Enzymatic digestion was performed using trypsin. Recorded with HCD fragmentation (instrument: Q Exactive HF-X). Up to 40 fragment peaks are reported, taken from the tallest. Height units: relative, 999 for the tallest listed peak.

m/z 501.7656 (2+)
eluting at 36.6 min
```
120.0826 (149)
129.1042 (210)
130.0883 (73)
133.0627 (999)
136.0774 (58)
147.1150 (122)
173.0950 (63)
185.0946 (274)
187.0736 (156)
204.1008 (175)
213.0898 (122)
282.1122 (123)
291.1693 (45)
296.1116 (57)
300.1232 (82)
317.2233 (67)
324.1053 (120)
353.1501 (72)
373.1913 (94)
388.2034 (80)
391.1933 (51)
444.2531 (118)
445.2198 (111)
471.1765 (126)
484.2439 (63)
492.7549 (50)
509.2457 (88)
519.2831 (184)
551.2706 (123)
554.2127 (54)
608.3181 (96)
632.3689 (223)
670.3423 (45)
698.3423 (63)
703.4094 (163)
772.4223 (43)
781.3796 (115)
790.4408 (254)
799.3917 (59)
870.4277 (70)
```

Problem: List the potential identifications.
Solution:
1) DPSALSDAVK [99%]

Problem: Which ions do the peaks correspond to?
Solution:
185.0946 a2
790.4408 y8
632.3689 y6
129.1042 y1-H2O
519.2831 y5
703.4094 y7
282.1122 b3-H2O
213.0898 b2
147.1150 y1
444.2531 y9²⁺
300.1232 b3
130.0883 y1-NH3
353.1501 b4-H2O
317.2233 y3
484.2439 b5
492.7549 parent-H2O²⁺
772.4223 y8-H2O

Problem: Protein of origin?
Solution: Insulinase family protein (MX635_06800, A0AAW8RB65, Carnobacterium divergens), residues 331 to 340 (other genes whose proteins hold it: 1).

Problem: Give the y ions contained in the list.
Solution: y1, y3, y5, y6, y7, y8 and y9.

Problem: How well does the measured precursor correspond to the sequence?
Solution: The expected m/z is 501.7587, making the error +13.7 ppm.